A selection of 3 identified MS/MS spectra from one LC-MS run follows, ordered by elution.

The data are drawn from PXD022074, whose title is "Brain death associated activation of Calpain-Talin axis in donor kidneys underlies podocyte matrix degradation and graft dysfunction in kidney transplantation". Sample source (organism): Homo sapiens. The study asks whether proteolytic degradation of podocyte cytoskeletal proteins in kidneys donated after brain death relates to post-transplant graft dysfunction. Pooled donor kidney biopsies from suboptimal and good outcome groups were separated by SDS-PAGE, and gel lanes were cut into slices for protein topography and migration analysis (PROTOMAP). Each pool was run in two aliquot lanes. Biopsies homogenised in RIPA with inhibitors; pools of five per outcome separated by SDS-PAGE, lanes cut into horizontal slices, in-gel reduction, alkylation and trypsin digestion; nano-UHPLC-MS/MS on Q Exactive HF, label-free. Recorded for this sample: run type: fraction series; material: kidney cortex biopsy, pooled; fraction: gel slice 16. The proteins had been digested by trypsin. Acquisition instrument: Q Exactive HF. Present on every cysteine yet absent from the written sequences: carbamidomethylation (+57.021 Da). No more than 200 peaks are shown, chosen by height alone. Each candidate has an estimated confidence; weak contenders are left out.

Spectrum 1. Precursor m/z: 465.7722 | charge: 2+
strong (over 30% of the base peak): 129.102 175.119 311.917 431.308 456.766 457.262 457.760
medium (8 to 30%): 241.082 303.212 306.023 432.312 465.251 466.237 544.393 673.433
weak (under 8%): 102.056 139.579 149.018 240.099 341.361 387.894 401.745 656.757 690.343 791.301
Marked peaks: 102.06 imm. E, 175.12 y1, 240.10 b2-H2O, 241.08 b2-NH3, 303.21 y2, 401.75 y6 2+, 431.31 y3, 432.31 y3 isotope, 456.77 prec-H2O 2+, 457.26 prec-NH3 2+, 457.76 prec-NH3 2+ isotope, 544.39 y4, 673.43 y5
Potential peptides:
* QEEIKKR | 99%
Elemental formula: C39H71N13O13
Bond coverage: 6 of 6
Neutral mass: 929.530 Da
Residues the ladder does not order: none

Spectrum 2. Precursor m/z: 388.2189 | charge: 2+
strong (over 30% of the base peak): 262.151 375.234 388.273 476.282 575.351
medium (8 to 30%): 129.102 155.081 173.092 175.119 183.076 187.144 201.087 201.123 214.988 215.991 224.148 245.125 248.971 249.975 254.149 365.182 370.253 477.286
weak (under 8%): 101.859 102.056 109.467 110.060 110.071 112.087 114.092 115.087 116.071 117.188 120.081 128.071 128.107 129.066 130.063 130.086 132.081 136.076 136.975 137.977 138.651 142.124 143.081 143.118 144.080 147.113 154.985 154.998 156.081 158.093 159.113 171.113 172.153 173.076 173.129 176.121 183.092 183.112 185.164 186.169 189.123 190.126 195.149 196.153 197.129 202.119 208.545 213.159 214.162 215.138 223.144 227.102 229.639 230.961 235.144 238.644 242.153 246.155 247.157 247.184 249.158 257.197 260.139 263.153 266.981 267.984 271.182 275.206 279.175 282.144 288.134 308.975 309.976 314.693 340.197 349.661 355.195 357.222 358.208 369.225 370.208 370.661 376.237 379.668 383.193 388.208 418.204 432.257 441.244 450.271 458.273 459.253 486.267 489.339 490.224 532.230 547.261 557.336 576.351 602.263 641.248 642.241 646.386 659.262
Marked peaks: 102.06 a1, 112.09 imm. R-NH3, 143.12 int AV-CO, 158.09 y1-NH3, 171.11 int AV, 173.09 a2, 173.13 int VT-CO, 175.12 y1, 176.12 y1 isotope, 183.08 b2-H2O, 183.11 int VT-H2O, 187.14 int TL-CO, 197.13 int TL-H2O, 201.09 b2, 201.12 int VT, 215.14 int TL, 229.64 y4-H2O 2+, 238.64 y4 2+, 245.13 y2-NH3, 262.15 y2, 263.15 y2 isotope, 279.18 y5-H2O 2+, 282.14 b3-H2O, 314.69 y6-H2O 2+, 357.22 y3-H2O, 358.21 y3-NH3, 375.23 y3, 376.24 y3 isotope, 383.19 b4-H2O, 458.27 y4-H2O, 459.25 y4-NH3, 476.28 y4, 477.29 y4 isotope, 557.34 y5-H2O, 575.35 y5, 576.35 y5 isotope, 646.39 y6
Potential peptides:
* EAVTLSR | 99%
Elemental formula: C32H58N10O12
Bond coverage: 6 of 6
Neutral mass: 774.423 Da
Residues the ladder does not order: none

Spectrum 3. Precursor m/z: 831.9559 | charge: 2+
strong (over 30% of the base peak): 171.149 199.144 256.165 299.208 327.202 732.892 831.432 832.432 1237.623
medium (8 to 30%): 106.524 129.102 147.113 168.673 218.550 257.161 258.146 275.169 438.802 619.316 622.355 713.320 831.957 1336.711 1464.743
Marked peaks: 129.10 y1-H2O, 147.11 y1, 171.15 a2, 199.14 b2, 256.17 b3, 257.16 y2-H2O, 258.15 y2-NH3, 275.17 y2, 299.21 a4, 327.20 b4, 619.32 y11 2+, 622.36 y5, 732.89 y14 2+, 831.96 prec 2+, 1237.62 y11, 1336.71 y12, 1464.74 y14
Potential peptides:
* VVGAVGSDEKVAYLQK | 90%
Elemental formula: C74H123N19O24
Bond coverage: 7 of 15
Neutral mass: 1661.897 Da
Residues the ladder does not order: G6-V11, A12-L14